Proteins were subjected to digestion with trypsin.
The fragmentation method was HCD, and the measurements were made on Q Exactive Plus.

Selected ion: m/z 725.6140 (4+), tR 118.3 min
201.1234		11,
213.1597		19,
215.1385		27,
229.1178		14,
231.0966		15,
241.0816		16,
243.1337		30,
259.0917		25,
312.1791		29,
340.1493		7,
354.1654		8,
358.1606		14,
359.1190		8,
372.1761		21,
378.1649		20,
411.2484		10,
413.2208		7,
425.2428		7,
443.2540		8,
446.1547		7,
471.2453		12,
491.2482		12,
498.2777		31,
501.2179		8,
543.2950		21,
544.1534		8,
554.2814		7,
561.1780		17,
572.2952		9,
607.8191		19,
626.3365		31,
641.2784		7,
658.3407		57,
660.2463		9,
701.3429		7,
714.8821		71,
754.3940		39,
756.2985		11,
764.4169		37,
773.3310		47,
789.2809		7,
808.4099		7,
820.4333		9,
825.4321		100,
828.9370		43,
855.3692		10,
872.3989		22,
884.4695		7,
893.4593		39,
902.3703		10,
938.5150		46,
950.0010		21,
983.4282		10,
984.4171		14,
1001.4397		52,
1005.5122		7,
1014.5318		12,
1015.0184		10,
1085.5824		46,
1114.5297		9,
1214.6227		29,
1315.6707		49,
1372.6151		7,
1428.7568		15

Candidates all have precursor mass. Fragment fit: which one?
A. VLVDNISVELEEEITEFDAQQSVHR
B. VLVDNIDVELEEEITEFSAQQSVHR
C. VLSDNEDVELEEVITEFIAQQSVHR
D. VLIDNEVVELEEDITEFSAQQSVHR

C, peptide VLSDNEDVELEEVITEFIAQQSVHR. Matched b and y ion counts: 8 for A, 8 for B, 27 for C and 8 for D.

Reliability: 99%
Explained peaks:
201.1234: LS internal
213.1597: b2+
215.1385: IT internal
229.1178: VE internal
231.0966: TE internal
241.0816: EE-H2O internal
243.1337: EL internal
259.0917: EE internal
312.1791: y2+
340.1493: EEV-H2O internal
354.1654: ELE-H2O internal
358.1606: EEV internal
359.1190: DNE internal
372.1761: ELE internal
378.1649: TEF internal
411.2484: y3+
413.2208: y7++
446.1547: SDNE internal
471.2453: VELE internal
491.2482: ITEF internal
498.2777: y4+
501.2179: ELEE internal
543.2950: y9++
607.8191: y10++
626.3365: y5+
641.2784: b6-NH3+
658.3407: y11++
714.8821: y12++
754.3940: y6+
756.2985: b7-NH3+
764.4169: y13++
773.3310: b7+
808.4099: y7-NH3+
825.4321: y7+
828.9370: y14++
855.3692: b8-NH3+
872.3989: b8+
893.4593: y15++
938.5150: y8+
950.0010: y16++
983.4282: b9-H2O+
984.4171: b9-NH3+
1001.4397: b9+
1005.5122: y17-H2O++
1014.5318: y17++
1085.5824: y9+
1114.5297: b10+
1214.6227: y10+
1315.6707: y11+
1372.6151: b12+
1428.7568: y12+